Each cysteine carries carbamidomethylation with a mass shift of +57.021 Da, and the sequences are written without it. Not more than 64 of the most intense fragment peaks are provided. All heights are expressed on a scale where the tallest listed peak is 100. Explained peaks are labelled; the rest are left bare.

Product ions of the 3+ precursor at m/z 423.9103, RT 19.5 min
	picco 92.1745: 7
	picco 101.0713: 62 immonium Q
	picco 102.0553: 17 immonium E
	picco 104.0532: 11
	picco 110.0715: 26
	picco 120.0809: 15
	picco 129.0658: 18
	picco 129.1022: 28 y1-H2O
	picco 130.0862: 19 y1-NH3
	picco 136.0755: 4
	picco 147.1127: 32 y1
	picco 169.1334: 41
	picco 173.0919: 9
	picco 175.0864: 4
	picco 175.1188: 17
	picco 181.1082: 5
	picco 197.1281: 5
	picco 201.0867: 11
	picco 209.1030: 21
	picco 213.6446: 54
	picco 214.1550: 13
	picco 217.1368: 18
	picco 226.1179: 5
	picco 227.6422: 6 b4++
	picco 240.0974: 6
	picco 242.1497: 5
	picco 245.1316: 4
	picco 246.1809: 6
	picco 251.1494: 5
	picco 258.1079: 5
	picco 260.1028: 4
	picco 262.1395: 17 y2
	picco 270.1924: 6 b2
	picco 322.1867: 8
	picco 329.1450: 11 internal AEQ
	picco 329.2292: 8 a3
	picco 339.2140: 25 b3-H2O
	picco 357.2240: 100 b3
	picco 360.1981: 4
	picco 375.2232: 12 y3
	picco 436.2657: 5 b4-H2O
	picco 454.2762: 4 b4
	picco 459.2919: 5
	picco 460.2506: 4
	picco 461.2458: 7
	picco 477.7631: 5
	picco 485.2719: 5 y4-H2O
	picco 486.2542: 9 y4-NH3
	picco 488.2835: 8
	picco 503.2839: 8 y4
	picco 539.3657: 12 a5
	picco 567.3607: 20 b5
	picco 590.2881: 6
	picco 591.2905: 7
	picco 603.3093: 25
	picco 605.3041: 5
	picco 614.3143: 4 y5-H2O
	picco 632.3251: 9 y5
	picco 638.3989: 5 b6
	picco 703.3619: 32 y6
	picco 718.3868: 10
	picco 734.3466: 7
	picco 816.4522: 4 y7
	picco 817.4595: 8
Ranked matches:
1. RLSPIAEQLDK (confidence 99%)
Modifications: none; Error: +0.2 ppm; Backbone bonds with an ion: 9 of 10; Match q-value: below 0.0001; Protein match: Probable cytosol aminopeptidase (pepA, B6EMT2); Organism: Aliivibrio salmonicida; Neutral mass: 1268.709 Da

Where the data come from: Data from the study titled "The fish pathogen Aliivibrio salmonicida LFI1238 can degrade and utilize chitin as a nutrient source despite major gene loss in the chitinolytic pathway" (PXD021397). The sample is from Aliivibrio salmonicida LFI1238. The sample: strain: LFI1238; medium: minimal medium with 1% beta-chitin as sole carbon source; time: mid-exponential phase. Protease for the digest: trypsin. Instrument: Q Exactive; fragmentation: HCD.